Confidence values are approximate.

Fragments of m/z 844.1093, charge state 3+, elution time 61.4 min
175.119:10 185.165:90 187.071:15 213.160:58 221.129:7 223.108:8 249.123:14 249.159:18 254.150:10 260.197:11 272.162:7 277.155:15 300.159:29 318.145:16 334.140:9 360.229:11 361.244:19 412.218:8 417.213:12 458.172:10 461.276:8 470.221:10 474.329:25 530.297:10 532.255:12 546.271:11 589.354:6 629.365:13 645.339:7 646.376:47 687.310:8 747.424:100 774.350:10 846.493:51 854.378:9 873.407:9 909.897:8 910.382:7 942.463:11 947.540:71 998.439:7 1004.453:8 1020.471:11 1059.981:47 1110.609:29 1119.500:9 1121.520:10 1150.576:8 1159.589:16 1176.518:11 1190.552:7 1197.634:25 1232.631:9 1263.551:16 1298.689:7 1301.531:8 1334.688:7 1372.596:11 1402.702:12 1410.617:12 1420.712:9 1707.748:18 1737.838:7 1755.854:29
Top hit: LVFTSVKPMNDTSYTVTGDLTIK, probability 99%
PTMs: none; Calculated monoisotopic mass: 2529.3036 Da; Precursor mass error: +1.0 ppm; Matched intensity: 61%; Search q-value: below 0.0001; Residues the ladder does not order: L1-V2, S5-K7, P8-D11, I22-K23
Annotation: 260.197 (y2); 361.244 (y3); 474.329 (y4); 589.354 (y5); 646.376 (y6); 747.424 (y7); 846.493 (y8); 947.540 (y9); 1110.609 (y10); 1197.634 (y11); 1298.689 (y12); 1755.854 (y16); 1159.589 (y21^2); 213.160 (b2); 360.229 (b3); 461.276 (b4); 1232.631 (b11); 1420.712 (b13); 1737.838 (y16-H2O); 1150.576 (y21-H2O^2); 530.297 (b5-H2O); 629.365 (b6-H2O); 1402.702 (b13-H2O); 185.165 (a2); 221.129 (FT-CO internal); 249.123 (FT internal); 458.172 (PMND internal)

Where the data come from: organism=Maribacter sp. MAR_2009_72. Conditions of this sample: strain: MAR_2009_72 (DSM 29384); material: cells; medium: HaHa_100V with 0.3 g/L casamino acids; treatment: galactose; dose: 2 g/L; time: harvest at OD600 0.25. Proteins were subjected to digestion with trypsin. Acquisition: HCD on Q Exactive HF.